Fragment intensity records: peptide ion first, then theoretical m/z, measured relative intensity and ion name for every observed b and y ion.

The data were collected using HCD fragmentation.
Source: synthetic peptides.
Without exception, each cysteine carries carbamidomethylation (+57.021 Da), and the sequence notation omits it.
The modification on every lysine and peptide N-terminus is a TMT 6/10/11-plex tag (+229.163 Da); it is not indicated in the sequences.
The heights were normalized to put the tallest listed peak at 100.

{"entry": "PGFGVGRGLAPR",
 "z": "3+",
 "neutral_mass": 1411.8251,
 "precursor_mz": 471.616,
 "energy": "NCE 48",
 "ions": [[172.108, 22, "y3 2+"], [175.119, 100, "y1"], [272.172, 51, "y2"], [343.209, 23, "y3"], [384.244, 80, "b2"], [413.256, 2, "y8 2+"], [441.767, 4, "y9 2+"], [450.766, 16, "b7 2+"], [456.293, 15, "y4"], [479.277, 16, "b8 2+"], [513.314, 52, "y5"], [515.301, 6, "y10 2+"], [531.313, 50, "b3"], [535.819, 11, "b9 2+"], [543.812, 6, "y11 2+"], [571.338, 5, "b10 2+"], [588.334, 79, "b4"], [687.403, 12, "b5"], [726.437, 5, "y7"], [744.424, 12, "b6"], [957.547, 9, "b8"]]}

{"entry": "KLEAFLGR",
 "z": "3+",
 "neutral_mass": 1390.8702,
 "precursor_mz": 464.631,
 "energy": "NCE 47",
 "ions": [[175.119, 57, "y1"], [232.140, 14, "y2"], [294.218, 18, "b1 2+"], [345.224, 13, "y3"], [350.760, 15, "b2 2+"], [415.281, 100, "b3 2+"], [450.800, 27, "b4 2+"], [492.293, 10, "y4"], [524.334, 3, "b5 2+"], [563.330, 27, "y5"], [587.428, 3, "b1"], [692.373, 7, "y6"], [805.457, 9, "y7"], [829.555, 5, "b3"], [900.592, 2, "b4"]]}

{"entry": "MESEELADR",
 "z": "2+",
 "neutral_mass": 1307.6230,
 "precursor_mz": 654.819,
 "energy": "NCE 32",
 "ions": [[175.119, 100, "y1"], [290.146, 3, "y2"], [361.211, 13, "b1"], [474.267, 25, "y4"], [474.717, 2, "y8 2+"], [490.253, 19, "b2"], [577.285, 6, "b3"], [603.310, 14, "y5"], [706.328, 23, "b4"], [732.352, 3, "y6"], [819.384, 17, "y7"], [835.370, 51, "b5"], [948.455, 33, "b6"], [1019.492, 14, "b7"], [1134.519, 55, "b8"]]}

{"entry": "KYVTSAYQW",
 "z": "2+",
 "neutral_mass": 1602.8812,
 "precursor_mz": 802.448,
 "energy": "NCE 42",
 "ions": [[205.097, 12, "y1"], [333.156, 2, "y2"], [475.807, 71, "b4 2+"], [519.323, 100, "b5 2+"], [554.842, 28, "b6 2+"], [587.428, 51, "b1"], [636.374, 4, "b7 2+"], [750.491, 31, "b2"], [849.560, 19, "b3"], [950.608, 15, "b4"], [1037.640, 19, "b5"], [1108.677, 8, "b6"], [1271.740, 2, "b7"]]}